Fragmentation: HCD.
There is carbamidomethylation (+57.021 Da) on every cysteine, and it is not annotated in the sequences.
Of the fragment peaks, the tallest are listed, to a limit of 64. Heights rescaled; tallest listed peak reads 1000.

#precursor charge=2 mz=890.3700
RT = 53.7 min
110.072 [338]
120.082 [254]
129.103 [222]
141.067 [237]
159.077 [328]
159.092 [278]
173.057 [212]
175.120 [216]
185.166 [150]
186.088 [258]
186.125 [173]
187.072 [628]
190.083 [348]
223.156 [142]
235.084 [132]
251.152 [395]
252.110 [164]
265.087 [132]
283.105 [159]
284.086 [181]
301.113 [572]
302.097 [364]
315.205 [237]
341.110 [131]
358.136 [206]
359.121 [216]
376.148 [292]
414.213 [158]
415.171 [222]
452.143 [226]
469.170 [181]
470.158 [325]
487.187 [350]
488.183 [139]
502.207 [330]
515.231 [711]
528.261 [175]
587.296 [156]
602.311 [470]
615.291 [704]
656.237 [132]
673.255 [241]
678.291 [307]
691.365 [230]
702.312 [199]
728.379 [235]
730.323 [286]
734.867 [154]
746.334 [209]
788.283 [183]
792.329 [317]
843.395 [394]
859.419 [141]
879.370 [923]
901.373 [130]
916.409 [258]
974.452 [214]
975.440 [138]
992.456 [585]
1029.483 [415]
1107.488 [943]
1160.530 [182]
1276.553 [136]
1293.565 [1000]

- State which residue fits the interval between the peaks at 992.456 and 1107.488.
  Observed difference: 115.032. Matching residue: aspartate (D). Residue mass: 115.027.

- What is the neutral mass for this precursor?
  1778.725 Da, calculated as (m/z − 1.00728) × 2.

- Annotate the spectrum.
  m/z 265.087: y2 +MD
m/z 515.231: y4 +HL
m/z 678.291: y5 +Y
m/z 792.329: y6 +N
m/z 879.370: y7 +S
m/z 992.456: y8 +L
m/z 1107.488: y9 +D
m/z 1293.565: y10 +W
m/z 187.072: b2 +GE
m/z 302.097: b3 +D
m/z 359.121: b4 +G
m/z 487.187: b5 +Q
m/z 673.255: b6 +W
m/z 788.283: b7 +D
m/z 901.373: b8 +L
m/z 974.452: y8-H2O
m/z 975.440: y8-NH3
m/z 702.312: y11-H2O++
m/z 284.086: b3-H2O
m/z 341.110: b4-H2O
m/z 469.170: b5-H2O
m/z 470.158: b5-NH3
m/z 656.237: b6-NH3
m/z 159.077: a2
m/z 173.057: internal DG
m/z 186.088: internal GQ
m/z 223.156: internal HL-CO
m/z 251.152: internal HL
m/z 301.113: internal DGQ
m/z 414.213: internal YHL
m/z 502.207: internal SNYH
m/z 528.261: internal NYHL
m/z 110.072: imm H
m/z 159.092: imm W

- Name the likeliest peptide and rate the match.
  * GEDGQWDLSNYHLMD 0.99

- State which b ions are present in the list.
  b2, b3, b4, b5, b6, b7 and b8.